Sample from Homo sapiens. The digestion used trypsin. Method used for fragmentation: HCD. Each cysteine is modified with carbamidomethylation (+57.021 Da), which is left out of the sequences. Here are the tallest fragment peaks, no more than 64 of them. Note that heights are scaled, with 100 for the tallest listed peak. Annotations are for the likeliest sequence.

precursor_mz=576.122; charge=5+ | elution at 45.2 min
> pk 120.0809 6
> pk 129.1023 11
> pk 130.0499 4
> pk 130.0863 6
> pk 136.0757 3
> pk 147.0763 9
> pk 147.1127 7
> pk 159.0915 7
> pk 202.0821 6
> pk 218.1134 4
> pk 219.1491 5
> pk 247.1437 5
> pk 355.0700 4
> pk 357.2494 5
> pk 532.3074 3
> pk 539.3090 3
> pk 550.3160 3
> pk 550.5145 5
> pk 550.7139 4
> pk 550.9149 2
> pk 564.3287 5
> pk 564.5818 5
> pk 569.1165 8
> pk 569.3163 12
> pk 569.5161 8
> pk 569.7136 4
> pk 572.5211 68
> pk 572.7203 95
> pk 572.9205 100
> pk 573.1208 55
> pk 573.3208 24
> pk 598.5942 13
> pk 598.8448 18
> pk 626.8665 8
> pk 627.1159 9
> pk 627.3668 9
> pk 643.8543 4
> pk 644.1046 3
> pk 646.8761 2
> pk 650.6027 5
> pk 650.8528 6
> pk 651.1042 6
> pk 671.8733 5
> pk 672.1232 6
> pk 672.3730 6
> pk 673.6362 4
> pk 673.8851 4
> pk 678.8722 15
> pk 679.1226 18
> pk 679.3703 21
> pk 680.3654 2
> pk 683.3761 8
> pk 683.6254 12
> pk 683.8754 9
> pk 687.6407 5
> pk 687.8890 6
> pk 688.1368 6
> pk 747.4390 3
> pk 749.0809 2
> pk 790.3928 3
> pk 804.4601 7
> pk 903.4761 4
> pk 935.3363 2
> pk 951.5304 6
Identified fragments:
ion	m/z
y1	147.1127
y21^5	550.3160
y1-H2O	129.1023
y1-NH3	130.0863
precursor-H2O^5	572.5211
precursor-NH3^5	572.7203
imm(F)	120.0809
imm(Y)	136.0757
imm(W)	159.0915
y21^5+i	550.5145
y21^5+2i	550.7139
y21^5+3i	550.9149
precursor-NH3^5+i	572.9205
precursor-NH3^5+2i	573.1208
precursor-NH3^5+3i	573.3208
Proposed peptides:
1) EGWLHKRGEYIKTWRPRYFLLK - low, 60%
2) another sequence or form - low, 40%
Neutral mass: 2875.574 Da